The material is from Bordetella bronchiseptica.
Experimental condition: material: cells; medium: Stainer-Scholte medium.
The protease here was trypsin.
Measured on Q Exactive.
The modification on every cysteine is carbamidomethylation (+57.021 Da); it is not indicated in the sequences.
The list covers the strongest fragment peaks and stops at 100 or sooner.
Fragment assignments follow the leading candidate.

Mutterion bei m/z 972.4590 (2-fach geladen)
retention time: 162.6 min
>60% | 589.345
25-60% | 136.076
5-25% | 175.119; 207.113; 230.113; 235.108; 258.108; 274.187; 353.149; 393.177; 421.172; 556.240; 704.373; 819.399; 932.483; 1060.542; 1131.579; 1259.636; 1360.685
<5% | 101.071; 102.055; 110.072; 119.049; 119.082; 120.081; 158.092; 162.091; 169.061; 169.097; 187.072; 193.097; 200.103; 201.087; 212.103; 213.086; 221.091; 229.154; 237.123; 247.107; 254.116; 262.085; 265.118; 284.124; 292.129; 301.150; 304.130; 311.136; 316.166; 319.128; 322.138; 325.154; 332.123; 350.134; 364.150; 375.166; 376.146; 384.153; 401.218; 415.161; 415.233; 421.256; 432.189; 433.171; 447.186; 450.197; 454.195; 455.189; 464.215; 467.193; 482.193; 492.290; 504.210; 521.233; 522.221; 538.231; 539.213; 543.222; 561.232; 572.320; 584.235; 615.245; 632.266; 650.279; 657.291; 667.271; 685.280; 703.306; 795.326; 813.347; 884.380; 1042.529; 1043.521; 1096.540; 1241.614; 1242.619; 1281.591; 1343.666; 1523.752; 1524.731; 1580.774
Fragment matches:
ion	m/z
Imm-Q	101.07
Imm-E	102.06
Imm-F	120.08
Imm-Y	136.08
y1-NH3	158.09
int(EG-H2O)	169.06
int(PA)	169.10
y1	175.12
int(EG)	187.07
int(GY-CO)	193.10
int(QA)	200.10
int(AE)	201.09
a2	207.11
int(TQ-H2O)	212.10
int(DP)	213.09
int(GY)	221.09
int(TQ)	230.11
b2	235.11
int(YT-CO)	237.12
int(YT-H2O)	247.11
int(AEG)	258.11
int(YT)	265.12
y2	274.19
int(DPA)	284.12
int(TQA)	301.15
int(GYT-H2O)	304.13
int(PAF)	316.17
int(GYT)	322.14
int(EGY-H2O)	332.12
int(EGY)	350.13
b3	364.15
a4	393.18
int(PAFV)	415.23
b4	421.17
y3	421.26
int(GYTQ)	450.20
int(YTQA)	464.22
y4	492.29
a5	556.24
y5-NH3	572.32
b5	584.24
y5	589.35
a6	657.29
b6-H2O	667.27
b6	685.28
y6	704.37
b7-H2O	795.33
b7	813.35
y7	819.40
b8	884.38
y8	932.48
y9-H2O	1042.53
y9-NH3	1043.52
y9	1060.54
y10	1131.58
y11-NH3	1242.62
y11	1259.64
y12-NH3	1343.67
y12	1360.69
y13	1523.75
y14	1580.77
Assignment: YAEGYTQAQLDDPAFVR
Estimated confidence: 0.99
Chemical formula: C87H126N22O29 | Share of listed intensity explained: 85% | Bonds covered: 15 of 16 | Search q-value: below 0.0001 | Source protein: Lysine--tRNA ligase (lysS, Q7WK46) | Position in protein: 333-349 | Measured neutral mass: 1942.903 Da | Stretches of unproven order: Y1-A2